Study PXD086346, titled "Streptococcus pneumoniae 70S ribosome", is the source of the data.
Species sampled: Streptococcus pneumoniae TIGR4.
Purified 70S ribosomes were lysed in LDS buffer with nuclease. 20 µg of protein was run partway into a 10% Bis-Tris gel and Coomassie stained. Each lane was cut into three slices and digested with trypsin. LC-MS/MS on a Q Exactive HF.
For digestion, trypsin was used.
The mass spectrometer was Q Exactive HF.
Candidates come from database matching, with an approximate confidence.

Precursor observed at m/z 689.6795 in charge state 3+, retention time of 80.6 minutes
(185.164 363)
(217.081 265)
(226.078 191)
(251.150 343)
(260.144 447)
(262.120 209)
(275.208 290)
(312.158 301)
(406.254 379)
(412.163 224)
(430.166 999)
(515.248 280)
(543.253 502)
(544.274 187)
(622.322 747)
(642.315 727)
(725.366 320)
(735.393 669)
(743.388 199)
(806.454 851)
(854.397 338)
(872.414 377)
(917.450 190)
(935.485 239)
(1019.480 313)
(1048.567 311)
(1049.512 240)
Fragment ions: int SE (217.081) | int HL (251.150) | int MK (260.144) | int FN (262.120) | y2 (275.208) | y3 (406.254) | b3-18 (412.163) | b3 (430.166) | b4 (543.253) | y5 (622.322) | b5 (642.315) | b6-18 (725.366) | y6 (735.393) | y7 (806.454) | b7-18 (854.397) | b7 (872.414) | b8 (1019.480)
Possible peptides:
* YEHLVTEFNQALSEMKK, probable, 85%
* YEHLVTEFNQALAEM(ox)KK, unlikely, 15%
Modifications: none
Molecular formula: C92H143N23O29S
Calculated monoisotopic mass: 2066.0143 Da
Precursor mass error: +1.2 ppm
Share of listed intensity explained: 76%
Bond coverage: 10 of 16
Protein's organism: Streptococcus pneumoniae
Order not fixed by the main ion series: Y1-H3, T6-E7, N9-Q10, S13-E14